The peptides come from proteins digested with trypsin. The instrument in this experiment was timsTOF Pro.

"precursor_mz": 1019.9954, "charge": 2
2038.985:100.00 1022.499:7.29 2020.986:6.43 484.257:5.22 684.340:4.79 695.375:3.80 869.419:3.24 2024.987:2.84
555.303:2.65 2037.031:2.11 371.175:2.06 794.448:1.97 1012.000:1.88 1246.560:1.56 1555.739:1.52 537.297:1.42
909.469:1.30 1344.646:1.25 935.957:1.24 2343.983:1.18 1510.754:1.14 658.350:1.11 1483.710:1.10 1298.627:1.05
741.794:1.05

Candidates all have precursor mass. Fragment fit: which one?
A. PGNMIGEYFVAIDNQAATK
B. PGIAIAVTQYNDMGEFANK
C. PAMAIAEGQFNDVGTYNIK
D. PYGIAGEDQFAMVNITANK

Answer C: PAMAIAEGQFNDVGTYNIK. Totals of matched b and y ions: 0 for A, 0 for B, 13 for C and 0 for D.

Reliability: 99%
Ion assignments: y4 537.297, y6 695.375, y7 794.448, y8 909.469, y11 1298.627, y14 1555.739, y17^2 935.957, b4 371.175, b5 484.257, b6 555.303, b7 684.340, b9 869.419, b13 1344.646, prec 2038.985